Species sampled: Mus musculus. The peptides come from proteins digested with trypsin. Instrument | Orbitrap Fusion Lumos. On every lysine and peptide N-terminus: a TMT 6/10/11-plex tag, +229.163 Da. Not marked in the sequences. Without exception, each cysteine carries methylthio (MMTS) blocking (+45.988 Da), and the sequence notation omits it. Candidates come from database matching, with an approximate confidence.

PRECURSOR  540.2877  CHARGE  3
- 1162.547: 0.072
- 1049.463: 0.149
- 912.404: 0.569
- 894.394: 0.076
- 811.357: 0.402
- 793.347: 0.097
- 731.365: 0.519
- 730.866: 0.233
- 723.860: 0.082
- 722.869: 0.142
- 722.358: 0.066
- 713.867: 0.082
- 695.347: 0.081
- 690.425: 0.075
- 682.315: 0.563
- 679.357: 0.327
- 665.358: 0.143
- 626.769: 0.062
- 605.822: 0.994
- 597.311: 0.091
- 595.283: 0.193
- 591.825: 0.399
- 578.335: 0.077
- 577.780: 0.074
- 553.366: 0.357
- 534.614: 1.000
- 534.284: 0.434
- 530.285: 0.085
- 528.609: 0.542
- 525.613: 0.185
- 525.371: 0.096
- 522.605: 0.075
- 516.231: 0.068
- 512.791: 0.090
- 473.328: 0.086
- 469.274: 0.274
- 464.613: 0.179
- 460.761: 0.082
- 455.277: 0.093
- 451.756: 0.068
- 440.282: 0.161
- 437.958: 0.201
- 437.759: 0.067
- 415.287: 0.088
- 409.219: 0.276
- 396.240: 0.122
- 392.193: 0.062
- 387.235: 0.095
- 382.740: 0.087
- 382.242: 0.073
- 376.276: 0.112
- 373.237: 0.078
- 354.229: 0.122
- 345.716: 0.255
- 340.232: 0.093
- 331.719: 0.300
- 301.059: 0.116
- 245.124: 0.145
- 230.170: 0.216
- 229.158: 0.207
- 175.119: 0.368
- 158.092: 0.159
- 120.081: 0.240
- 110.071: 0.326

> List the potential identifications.
ARLHTESGEFSR, probability 99%

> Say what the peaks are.
- 534.614: parent-NH3^3
- 605.822: b9^2
- 912.404: y8
- 682.315: y6
- 534.284: parent-H2O^3
- 811.357: y7
- 175.119: y1
- 553.366: b3-NH3
- 679.357: b10^2
- 110.071: H immonium
- 409.219: y3
- 469.274: b6^2
- 345.716: b4-NH3^2
- 120.081: F immonium
- 230.170: intact tag
- 229.158: b2^2
- 595.283: y5
- 440.282: b2-NH3
- 158.092: y1-NH3
- 1049.463: y9
- 245.124: y2-NH3
- 722.869: b11^2
- 396.240: b5-NH3^2
- 354.229: b4^2
- 793.347: y7-H2O
- 597.311: b9-NH3^2
- 512.791: b7^2
- 713.867: b11-H2O^2
- 460.761: b6-NH3^2
- 894.394: y8-H2O
- 690.425: b4-NH3
- 1162.547: y10
- 516.231: y9-H2O^2
- 392.193: y3-NH3